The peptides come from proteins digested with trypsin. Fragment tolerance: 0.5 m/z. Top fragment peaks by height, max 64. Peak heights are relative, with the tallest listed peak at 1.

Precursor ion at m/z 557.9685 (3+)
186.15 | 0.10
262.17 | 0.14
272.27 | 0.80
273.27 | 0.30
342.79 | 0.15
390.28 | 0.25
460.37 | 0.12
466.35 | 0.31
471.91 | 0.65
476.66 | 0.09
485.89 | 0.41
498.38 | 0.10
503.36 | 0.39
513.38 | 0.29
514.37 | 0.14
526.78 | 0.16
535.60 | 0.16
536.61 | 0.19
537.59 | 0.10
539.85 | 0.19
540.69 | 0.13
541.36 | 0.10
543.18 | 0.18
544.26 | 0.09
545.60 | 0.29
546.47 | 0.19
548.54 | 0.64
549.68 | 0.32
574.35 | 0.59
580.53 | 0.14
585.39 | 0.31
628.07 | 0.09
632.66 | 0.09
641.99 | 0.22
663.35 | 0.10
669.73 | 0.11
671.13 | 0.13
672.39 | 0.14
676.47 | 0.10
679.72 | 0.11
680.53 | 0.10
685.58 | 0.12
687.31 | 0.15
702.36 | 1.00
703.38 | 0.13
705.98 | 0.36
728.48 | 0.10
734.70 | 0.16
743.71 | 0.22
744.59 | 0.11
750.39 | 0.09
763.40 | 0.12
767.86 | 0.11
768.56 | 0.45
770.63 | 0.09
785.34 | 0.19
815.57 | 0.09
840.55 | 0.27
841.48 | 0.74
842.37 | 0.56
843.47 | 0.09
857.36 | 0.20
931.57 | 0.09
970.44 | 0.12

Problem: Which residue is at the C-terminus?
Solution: Lysine [K].

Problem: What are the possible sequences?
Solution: GKVDISQEIQALQDK
Estimated probability: 99%

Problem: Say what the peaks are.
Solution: 186.15 [b2] | 262.17 [y2] | 390.28 [y3] | 485.89 [b9++] | 503.36 [y4] | 513.38 [b5] | 574.35 [y5] | 580.53 [y10++] | 585.39 [b11++] | 641.99 [b12++] | 702.36 [y6] | 703.38 [y6 13C] | 705.98 [b13++] | 728.48 [b7] | 763.40 [b14++] | 815.57 [y7]

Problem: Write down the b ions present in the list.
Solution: b2, b5, b7, b9, b11, b12, b13 and b14.

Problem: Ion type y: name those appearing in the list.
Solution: y2, y3, y4, y5, y6, y7 and y10.